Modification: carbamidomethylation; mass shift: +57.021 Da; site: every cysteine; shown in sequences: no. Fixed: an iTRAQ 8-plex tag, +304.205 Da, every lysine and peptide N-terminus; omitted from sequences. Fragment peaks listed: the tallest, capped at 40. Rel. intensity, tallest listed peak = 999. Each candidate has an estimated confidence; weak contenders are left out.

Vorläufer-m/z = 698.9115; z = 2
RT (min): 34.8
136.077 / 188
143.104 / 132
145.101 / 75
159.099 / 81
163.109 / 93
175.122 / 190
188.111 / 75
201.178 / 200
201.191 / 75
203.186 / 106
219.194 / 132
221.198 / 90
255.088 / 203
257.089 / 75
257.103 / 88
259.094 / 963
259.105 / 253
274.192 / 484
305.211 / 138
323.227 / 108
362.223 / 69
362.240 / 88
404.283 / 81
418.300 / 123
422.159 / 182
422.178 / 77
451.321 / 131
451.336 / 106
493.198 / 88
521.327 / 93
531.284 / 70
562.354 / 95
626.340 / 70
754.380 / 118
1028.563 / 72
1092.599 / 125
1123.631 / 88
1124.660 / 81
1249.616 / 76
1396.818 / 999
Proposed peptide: GLSVFISDVR 0.90
Mass error: +4.0 ppm | Backbone bonds with an ion: 4 of 9 | Observed mass: 1395.808 Da | Residues whose order the peaks leave open: L2-S3, V4-D8
Fragment annotation: {"175.122": "y(1)", "274.192": "y(2)", "362.240": "b(1)", "562.354": "b(3)"}

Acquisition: Organism of origin: Arachis hypogaea. Sample details: run type: fraction series; material: shell; extract: high-pH reversed-phase peptide fraction; itraq channels: mixed treatment conditions. Proteins were subjected to digestion with trypsin. The spectra were recorded on TripleTOF 5600.